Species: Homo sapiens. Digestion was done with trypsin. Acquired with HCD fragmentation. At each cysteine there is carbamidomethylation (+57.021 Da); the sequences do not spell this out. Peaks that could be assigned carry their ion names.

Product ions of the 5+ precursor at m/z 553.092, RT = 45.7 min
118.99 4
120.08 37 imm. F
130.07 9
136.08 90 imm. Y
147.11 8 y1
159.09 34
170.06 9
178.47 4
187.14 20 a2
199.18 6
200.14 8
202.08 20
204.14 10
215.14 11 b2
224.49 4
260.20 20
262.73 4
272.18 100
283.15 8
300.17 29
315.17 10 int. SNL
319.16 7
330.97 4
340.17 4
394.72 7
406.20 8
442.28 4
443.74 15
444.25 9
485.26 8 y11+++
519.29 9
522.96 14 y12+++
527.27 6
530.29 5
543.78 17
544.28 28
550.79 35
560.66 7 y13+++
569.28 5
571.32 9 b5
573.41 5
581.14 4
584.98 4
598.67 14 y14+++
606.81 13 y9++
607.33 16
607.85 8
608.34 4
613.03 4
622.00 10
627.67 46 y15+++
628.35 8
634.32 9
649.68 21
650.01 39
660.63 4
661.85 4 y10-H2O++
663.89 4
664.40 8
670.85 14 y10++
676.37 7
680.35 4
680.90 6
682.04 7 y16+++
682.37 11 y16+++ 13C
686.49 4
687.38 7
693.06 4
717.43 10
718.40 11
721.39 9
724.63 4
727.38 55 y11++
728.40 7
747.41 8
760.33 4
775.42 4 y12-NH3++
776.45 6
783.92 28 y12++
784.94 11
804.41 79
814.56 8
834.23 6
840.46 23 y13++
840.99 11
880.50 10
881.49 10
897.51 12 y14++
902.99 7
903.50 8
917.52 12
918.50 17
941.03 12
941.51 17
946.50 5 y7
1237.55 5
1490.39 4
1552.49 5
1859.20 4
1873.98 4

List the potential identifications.
LTLENFYSNLILQHEERETRQK
Reliability: confident
Not ruled out: -

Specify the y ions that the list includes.
y1, y7, y9, y10, y11, y12, y13, y14, y15 and y16.